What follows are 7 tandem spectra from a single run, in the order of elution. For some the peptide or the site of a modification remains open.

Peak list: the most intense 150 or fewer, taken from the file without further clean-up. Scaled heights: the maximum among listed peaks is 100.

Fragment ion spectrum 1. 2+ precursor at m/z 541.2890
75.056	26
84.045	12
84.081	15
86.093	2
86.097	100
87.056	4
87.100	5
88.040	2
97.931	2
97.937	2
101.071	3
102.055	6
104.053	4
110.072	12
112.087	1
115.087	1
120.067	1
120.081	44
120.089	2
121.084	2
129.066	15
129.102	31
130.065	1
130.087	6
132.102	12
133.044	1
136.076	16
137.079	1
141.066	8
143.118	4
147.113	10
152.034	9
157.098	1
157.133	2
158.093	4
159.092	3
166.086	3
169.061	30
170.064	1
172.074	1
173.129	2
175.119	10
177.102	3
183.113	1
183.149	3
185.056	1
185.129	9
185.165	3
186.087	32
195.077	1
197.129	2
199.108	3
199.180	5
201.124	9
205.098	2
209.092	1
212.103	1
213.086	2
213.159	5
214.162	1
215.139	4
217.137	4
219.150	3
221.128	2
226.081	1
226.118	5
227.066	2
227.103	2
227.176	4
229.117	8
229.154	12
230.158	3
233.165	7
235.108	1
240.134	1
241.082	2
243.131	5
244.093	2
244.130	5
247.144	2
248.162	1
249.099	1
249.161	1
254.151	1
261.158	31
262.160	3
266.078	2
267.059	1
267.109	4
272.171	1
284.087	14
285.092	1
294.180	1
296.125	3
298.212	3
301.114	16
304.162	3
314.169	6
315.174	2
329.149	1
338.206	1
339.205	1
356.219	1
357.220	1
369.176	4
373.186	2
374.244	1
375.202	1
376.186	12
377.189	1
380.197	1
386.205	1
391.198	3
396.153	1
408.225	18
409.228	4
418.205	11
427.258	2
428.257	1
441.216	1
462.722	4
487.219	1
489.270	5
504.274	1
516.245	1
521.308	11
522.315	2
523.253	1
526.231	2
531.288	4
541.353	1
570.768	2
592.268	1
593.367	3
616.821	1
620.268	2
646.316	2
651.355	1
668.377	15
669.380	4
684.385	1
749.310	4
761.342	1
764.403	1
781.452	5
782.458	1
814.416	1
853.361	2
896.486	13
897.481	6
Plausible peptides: {"GQDLFLFNK": 0.99}
Taxon: Nematostella vectensis
Fragment matches: Imm-Q-NH3 at 84.045, Imm-K-NH3 at 84.081, Imm-L/I at 86.097, Imm-N at 87.056, Imm-L/I M+1 at 87.100, Imm-D at 88.040, Imm-Q at 101.071, Imm-F at 120.081, Imm-F M+1 at 121.084, y1-H2O at 129.102, y1-NH3 at 130.087, y1 at 147.113, a2 at 158.093, b2-NH3 at 169.061, b2-NH3 M+1 at 170.064, b2 at 186.087, int DL-CO at 201.124, int DL at 229.117, int QD at 244.093, y2-NH3 at 244.130, y2 at 261.158, y2 M+1 at 262.160, b3-NH3 at 284.087, b3-NH3 M+1 at 285.092, b3 at 301.114, int LFL at 374.244, int LFN at 375.202, int DLF at 376.186, int DLF M+1 at 377.189, y3-NH3 at 391.198, y3 at 408.225, y3 M+1 at 409.228, int DLFL at 489.270, y4 at 521.308, y4 M+1 at 522.315, y5-NH3 at 651.355, y5 at 668.377, y5 M+1 at 669.380, y7 at 896.486

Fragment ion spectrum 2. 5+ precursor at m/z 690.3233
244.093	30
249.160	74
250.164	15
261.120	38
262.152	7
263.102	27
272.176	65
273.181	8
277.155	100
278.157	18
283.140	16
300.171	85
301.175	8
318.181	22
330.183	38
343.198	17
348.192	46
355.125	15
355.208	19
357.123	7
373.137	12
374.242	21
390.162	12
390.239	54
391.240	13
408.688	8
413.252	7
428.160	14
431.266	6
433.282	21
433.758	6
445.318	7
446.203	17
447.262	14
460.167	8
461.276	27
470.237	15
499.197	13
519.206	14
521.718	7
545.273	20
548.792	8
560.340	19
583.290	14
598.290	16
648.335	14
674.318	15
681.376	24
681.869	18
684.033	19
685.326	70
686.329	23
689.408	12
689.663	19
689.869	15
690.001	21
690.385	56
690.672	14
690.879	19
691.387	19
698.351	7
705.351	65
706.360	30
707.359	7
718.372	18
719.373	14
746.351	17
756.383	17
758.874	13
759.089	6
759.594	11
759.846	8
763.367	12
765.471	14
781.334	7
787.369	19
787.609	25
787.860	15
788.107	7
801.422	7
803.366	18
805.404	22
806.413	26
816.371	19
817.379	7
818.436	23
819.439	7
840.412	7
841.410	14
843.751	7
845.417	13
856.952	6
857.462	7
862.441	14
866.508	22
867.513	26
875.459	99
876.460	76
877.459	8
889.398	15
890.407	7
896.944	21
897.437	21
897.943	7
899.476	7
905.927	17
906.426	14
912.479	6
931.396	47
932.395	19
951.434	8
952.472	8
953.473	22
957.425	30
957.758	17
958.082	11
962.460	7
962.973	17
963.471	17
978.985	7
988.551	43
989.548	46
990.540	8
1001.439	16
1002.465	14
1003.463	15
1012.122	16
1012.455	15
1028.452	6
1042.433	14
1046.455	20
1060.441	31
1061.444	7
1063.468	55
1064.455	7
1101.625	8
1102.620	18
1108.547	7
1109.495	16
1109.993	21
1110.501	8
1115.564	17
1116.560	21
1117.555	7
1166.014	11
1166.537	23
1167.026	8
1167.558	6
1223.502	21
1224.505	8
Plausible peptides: {"LWLYGYNENRKPLSVEEMYEDMSQDHAK via the M+2 peak": 0.80}
Fragment matches: a2 at 272.176, a2 M+1 at 273.181, b2 at 300.171, b2 M+1 at 301.175, y3 at 355.208, y7^2 at 408.688, b3 at 413.252, y4 at 470.237, y9-H2O^2 at 521.718, y5 at 598.290, y6 at 685.326, y6 M+1 at 686.329, y7 at 816.371, y7 M+1 at 817.379, y8 at 931.396, y8 M+1 at 932.395, y24^3 at 957.425, y24^3 M+1 at 957.758, y9-H2O at 1042.433, y9 at 1060.441, y9 M+1 at 1061.444, y10 at 1223.502, y10 M+1 at 1224.505

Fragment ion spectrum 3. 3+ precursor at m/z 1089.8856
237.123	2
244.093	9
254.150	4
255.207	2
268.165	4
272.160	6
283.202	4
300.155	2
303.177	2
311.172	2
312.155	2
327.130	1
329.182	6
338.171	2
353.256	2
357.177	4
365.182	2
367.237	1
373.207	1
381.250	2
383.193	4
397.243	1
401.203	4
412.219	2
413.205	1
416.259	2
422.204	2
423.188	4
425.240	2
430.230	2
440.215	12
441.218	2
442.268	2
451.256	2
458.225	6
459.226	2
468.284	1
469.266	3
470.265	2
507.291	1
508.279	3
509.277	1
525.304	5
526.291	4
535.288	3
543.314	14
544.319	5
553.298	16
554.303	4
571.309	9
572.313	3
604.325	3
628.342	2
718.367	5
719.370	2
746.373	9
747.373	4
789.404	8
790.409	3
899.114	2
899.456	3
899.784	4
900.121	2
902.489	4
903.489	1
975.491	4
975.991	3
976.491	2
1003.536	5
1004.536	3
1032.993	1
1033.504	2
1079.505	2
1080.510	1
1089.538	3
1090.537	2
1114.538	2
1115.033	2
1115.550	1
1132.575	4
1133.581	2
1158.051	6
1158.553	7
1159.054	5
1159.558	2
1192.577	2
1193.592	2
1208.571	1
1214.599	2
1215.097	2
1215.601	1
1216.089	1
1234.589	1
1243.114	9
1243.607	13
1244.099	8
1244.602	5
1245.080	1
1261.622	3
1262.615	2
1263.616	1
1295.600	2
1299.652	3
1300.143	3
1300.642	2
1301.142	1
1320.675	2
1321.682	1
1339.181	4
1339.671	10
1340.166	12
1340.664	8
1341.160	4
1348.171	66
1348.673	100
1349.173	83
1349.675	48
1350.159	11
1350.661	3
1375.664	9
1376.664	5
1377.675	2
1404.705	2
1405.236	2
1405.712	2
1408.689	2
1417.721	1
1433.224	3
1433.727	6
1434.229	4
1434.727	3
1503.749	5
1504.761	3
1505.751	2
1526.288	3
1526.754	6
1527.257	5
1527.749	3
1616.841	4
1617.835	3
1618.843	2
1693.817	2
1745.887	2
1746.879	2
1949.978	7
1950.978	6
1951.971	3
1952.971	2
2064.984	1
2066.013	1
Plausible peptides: {"TLGEGIPLGLSYDGFELKNEETLANGMIQR via the M+2 peak": 0.99}
Taxon: Nematostella vectensis
Fragment matches: int NE at 244.093, b3-H2O at 254.150, int GIP at 268.165, b3 at 272.160, int LGE at 300.155, y2 at 303.177, int LGEG at 357.177, a4 at 373.207, int GIPL at 381.250, b4-H2O at 383.193, b4 at 401.203, y3 at 416.259, a5 at 430.230, b5-H2O at 440.215, b5-H2O M+1 at 441.218, b5 at 458.225, b5 M+1 at 459.226, int PLGLS at 468.284, a6 at 543.314, a6 M+1 at 544.319, b6-H2O at 553.298, b6-H2O M+1 at 554.303, b6 at 571.309, b6 M+1 at 572.313, y5 at 604.325, y6 at 718.367, y6 M+1 at 719.370, y7 at 789.404, y7 M+1 at 790.409, y8 at 902.489, y8 M+1 at 903.489, y17^2 at 975.491, y17^2 M+1 at 975.991, y17^2 M+2 at 976.491, y9 at 1003.536, y9 M+1 at 1004.536, y18^2 at 1032.993, y18^2 M+1 at 1033.504, y19^2 at 1114.538, y19^2 M+1 at 1115.033, y10 at 1132.575, y10 M+1 at 1133.581, y20^2 at 1158.051, y20^2 M+1 at 1158.553, y20^2 M+2 at 1159.054, y20^2 M+3 at 1159.558, y21^2 at 1214.599, y21^2 M+1 at 1215.097, y21^2 M+2 at 1215.601, y22-NH3^2 at 1234.589, y22^2 at 1243.114, y22^2 M+1 at 1243.607, y22^2 M+2 at 1244.099, y22^2 M+3 at 1244.602, y11 at 1261.622, y11 M+1 at 1262.615, y11 M+2 at 1263.616, y23^2 at 1299.652, y23^2 M+1 at 1300.143, y23^2 M+2 at 1300.642, y23^2 M+3 at 1301.142, y24-H2O^2 at 1339.181, y24-NH3^2 at 1339.671, y24-NH3^2 M+1 at 1340.166, y24-NH3^2 M+2 at 1340.664, y24-NH3^2 M+3 at 1341.160, y24^2 at 1348.171, y24^2 M+1 at 1348.673, y24^2 M+2 at 1349.173, y24^2 M+3 at 1349.675, y12 at 1375.664, y12 M+1 at 1376.664, y12 M+2 at 1377.675, y25^2 at 1404.705, y26^2 at 1433.224, y26^2 M+1 at 1433.727, y26^2 M+2 at 1434.229, y26^2 M+3 at 1434.727, y13 at 1503.749, y13 M+1 at 1504.761, y14 at 1616.841, y14 M+1 at 1617.835, y14 M+2 at 1618.843, y15 at 1745.887, y15 M+1 at 1746.879, y17 at 1949.978, y17 M+1 at 1950.978, y17 M+2 at 1951.971, y17 M+3 at 1952.971, y18 at 2064.984

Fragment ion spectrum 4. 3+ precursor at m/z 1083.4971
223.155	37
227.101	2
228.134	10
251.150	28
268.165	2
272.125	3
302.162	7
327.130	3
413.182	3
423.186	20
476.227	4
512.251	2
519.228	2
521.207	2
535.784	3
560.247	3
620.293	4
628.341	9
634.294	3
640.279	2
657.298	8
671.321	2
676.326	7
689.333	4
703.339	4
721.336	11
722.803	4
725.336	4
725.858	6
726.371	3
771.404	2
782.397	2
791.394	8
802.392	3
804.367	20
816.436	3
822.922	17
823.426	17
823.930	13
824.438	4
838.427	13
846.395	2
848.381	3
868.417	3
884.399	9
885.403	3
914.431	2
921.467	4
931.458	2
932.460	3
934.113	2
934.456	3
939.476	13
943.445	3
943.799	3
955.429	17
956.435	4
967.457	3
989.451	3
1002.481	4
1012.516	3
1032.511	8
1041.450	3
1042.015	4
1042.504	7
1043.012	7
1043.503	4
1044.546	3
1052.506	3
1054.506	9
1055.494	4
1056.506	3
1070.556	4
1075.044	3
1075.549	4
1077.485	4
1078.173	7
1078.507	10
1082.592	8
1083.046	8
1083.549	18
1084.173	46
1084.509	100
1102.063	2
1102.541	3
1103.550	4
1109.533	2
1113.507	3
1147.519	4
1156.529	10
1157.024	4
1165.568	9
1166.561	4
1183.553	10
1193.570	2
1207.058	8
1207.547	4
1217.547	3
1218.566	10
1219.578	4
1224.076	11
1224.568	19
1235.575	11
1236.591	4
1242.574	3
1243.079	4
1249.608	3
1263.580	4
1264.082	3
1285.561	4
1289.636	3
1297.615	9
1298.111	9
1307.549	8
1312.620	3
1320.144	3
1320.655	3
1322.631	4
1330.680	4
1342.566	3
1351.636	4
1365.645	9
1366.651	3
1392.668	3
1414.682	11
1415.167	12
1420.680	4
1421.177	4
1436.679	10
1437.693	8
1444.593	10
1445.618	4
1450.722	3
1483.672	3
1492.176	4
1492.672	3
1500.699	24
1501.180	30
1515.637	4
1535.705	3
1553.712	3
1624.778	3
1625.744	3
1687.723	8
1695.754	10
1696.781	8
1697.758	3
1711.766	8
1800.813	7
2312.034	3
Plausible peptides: {"GPLNGDMPSGDMLGPLPDNWEVAYTETNEK via the M+1 peak": 0.85}
Taxon: Nematostella vectensis
Fragment matches: b3 at 268.165, y5 at 620.293, y11-H2O^2 at 676.326, y6-H2O at 703.339, y6 at 721.336, y14^2 at 848.381, y7 at 884.399, y7 M+1 at 885.403, y8 at 955.429, y8 M+1 at 956.435, b11 at 1041.450, y9 at 1054.506, precursor-NH3^3 at 1077.485, y10 at 1183.553, y22-H2O^2 at 1224.568, b13 at 1285.561, b14 at 1342.566, y11-H2O at 1351.636, y12 at 1483.672, b16-NH3 at 1535.705, y14 at 1695.754

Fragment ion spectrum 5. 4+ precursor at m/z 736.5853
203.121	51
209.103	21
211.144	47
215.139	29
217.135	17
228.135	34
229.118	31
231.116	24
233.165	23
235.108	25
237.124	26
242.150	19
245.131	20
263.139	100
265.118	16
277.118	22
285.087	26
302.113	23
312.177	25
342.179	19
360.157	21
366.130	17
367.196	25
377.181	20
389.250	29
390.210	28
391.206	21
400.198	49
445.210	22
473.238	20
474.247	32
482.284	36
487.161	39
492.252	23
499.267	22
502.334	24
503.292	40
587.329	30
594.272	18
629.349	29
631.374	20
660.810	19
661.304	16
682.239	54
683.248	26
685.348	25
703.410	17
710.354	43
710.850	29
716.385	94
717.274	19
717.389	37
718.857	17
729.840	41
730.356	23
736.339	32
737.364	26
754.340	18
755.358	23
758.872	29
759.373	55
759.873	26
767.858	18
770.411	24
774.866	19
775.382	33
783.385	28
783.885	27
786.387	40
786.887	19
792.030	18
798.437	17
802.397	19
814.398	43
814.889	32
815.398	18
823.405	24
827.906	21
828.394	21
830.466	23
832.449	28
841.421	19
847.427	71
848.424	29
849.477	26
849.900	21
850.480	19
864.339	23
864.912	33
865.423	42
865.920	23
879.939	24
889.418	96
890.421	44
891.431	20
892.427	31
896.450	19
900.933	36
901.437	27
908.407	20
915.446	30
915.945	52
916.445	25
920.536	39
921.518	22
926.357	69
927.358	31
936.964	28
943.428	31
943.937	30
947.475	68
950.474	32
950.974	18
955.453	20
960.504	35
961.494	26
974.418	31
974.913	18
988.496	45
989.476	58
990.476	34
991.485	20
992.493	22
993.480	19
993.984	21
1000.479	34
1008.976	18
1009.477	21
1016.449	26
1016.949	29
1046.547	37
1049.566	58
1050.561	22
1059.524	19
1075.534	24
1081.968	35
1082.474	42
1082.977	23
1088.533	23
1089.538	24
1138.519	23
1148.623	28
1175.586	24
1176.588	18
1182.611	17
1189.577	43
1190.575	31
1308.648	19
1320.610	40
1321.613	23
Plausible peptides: {"DDAQHDPFWTYEQC(cam)VEAAFEIGGKK via the M+2 peak": 0.99}
Taxon: Nematostella vectensis
Fragment matches: y4 at 389.250, y5 at 502.334, y6 at 631.374, y22^4 at 660.810, b6 at 682.239, b6 M+1 at 683.248, y13-NH3^2 at 710.354, y13-NH3^2 M+1 at 710.850, y13^2 at 718.857, y14-NH3^2 at 774.866, y14^2 at 783.385, y14^2 M+1 at 783.885, y8-NH3 at 832.449, y8 at 849.477, y8 M+1 at 850.480, y15^2 at 864.912, y16^2 at 915.446, y16^2 M+1 at 915.945, y16^2 M+2 at 916.445, b8 at 926.357, b8 M+1 at 927.358, y10 at 1049.566, y10 M+1 at 1050.561, y11 at 1148.623, y12 at 1308.648, y22^2 at 1320.610

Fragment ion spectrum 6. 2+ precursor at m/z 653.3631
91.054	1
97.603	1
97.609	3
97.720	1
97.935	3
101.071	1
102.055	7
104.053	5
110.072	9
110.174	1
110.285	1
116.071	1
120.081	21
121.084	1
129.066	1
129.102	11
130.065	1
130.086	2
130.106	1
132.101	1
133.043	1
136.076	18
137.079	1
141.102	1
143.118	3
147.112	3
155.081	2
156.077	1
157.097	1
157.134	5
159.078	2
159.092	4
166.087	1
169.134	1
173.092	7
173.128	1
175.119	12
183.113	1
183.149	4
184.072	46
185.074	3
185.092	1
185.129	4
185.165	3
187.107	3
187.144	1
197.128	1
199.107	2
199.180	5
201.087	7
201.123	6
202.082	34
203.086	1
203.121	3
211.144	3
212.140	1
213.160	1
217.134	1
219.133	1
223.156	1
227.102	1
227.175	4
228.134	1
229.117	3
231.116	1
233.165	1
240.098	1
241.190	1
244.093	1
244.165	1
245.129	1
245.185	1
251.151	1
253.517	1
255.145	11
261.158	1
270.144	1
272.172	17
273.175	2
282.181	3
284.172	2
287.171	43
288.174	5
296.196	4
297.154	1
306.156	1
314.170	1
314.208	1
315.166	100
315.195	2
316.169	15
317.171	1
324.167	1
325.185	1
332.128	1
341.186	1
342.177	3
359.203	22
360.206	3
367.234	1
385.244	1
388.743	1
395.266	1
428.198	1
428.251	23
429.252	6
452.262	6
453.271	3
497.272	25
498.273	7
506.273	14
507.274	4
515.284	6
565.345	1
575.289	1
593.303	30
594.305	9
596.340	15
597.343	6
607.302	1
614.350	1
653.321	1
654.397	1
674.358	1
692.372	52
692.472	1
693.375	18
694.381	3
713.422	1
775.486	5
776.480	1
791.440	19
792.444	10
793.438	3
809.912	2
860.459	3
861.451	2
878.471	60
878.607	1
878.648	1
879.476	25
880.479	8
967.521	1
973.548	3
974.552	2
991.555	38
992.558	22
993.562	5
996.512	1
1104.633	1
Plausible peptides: {"(carb)-SAILSVVSFSPR": 0.90}
Taxon: Nematostella vectensis
Fragment matches: Imm-F at 120.081, Imm-F M+1 at 121.084, int SP-CO at 157.097, int AI-CO at 157.134, int LS-CO at 173.128, y1 at 175.119, int LS-H2O at 183.113, b2-H2O at 184.072, b2-H2O M+1 at 185.074, int SP at 185.092, int AI at 185.129, int SV at 187.107, int IL-CO at 199.180, int LS at 201.123, b2 at 202.082, b2 M+1 at 203.086, int IL at 227.175, y2-NH3 at 255.145, y2 at 272.172, y2 M+1 at 273.175, a3 at 287.171, a3 M+1 at 288.174, int ILS-H2O at 296.196, b3-H2O at 297.154, int ILS at 314.208, b3 at 315.166, b3 M+1 at 316.169, b3 M+2 at 317.171, y3-NH3 at 342.177, y3 at 359.203, y3 M+1 at 360.206, int AILS at 385.244, b4 at 428.251, b4 M+1 at 429.252, b5-H2O at 497.272, b5-H2O M+1 at 498.273, y4 at 506.273, y4 M+1 at 507.274, b5 at 515.284, y5-H2O at 575.289, y5 at 593.303, y5 M+1 at 594.305, b6-H2O at 596.340, b6-H2O M+1 at 597.343, b6 at 614.350, y6-H2O at 674.358, y6 at 692.372, y6 M+1 at 693.375, y6 M+2 at 694.381, b7 at 713.422, y7 at 791.440, y7 M+1 at 792.444, y8-H2O at 860.459, y8-NH3 at 861.451, y8 at 878.471, y8 M+1 at 879.476, y8 M+2 at 880.479, y9-H2O at 973.548, y9-H2O M+1 at 974.552, y9 at 991.555, y9 M+1 at 992.558, y9 M+2 at 993.562, y10 at 1104.633

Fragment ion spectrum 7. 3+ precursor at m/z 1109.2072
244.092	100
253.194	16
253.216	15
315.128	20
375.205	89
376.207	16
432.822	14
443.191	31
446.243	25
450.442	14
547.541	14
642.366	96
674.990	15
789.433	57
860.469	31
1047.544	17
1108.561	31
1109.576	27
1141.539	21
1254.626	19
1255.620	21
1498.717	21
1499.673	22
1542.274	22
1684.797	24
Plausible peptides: {"DQAQVDFLDDLLKTDGELDFWAFPVAPMK via the M+1 peak": 0.90}
Taxon: Nematostella vectensis
Fragment matches: b2 at 244.092, b3 at 315.128, y3 at 375.205, y3 M+1 at 376.207, b4 at 443.191, y4 at 446.243, y6 at 642.366, y7 at 789.433, y8 at 860.469

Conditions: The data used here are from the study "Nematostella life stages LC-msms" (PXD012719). The sample material stems from Nematostella vectensis. Digestion was done with trypsin. How were the spectra acquired? On Q Exactive, using HCD.